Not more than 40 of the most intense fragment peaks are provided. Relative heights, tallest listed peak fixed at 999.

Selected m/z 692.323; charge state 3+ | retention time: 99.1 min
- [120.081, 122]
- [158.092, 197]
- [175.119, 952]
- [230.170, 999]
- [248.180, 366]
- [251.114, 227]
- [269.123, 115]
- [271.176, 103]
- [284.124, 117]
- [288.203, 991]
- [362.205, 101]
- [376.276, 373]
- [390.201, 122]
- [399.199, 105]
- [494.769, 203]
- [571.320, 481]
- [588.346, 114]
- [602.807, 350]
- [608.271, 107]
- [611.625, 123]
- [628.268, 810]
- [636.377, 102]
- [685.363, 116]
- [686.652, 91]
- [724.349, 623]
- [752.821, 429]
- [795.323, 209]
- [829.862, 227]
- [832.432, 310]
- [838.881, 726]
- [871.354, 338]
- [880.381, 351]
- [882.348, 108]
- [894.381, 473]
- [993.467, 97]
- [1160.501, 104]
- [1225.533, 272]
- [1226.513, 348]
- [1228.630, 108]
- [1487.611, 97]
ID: [Acetyl]-AERGGDGGESERFNPGELR [99%]
Modifications: acetylation on the N-terminus; Chemical formula: C84H131N29O33; Calculated monoisotopic mass: 2073.9464 Da; Cleavages seen: 11 of 18; Organism: Homo sapiens; Order not fixed by the main ion series: A1-E2, G4-D6, G7-E9, S10-E11, P15-G16
Annotated peaks:
imm(F): 120.081
y1-NH3: 158.092
y1: 175.119
int. NPG: 269.123
y2-NH3: 271.176
int. PGE: 284.124
y2: 288.203
b3: 399.199
y8^2: 494.769
y5: 571.320
y10^2: 602.807
y17^3: 611.625
b6: 628.268
y6: 685.363
p-NH3^3: 686.652
y13^2: 724.349
b14^2: 752.821
b16^2: 829.862
y7: 832.432
y16^2: 838.881
b9: 871.354
b17^2: 894.381
b12-NH3: 1226.513
b14-NH3: 1487.611

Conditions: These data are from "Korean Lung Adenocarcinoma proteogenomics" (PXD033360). The material is from Homo sapiens. The sample: material: lung tissue; clinical group: never-smoker lung adenocarcinoma without EGFR or ALK alteration; extract: tryptic peptides, high-pH reversed-phase fraction, global proteome; fraction: 10. Proteolytic enzyme: trypsin. Fragmentation was carried out by HCD, with Q Exactive as the instrument.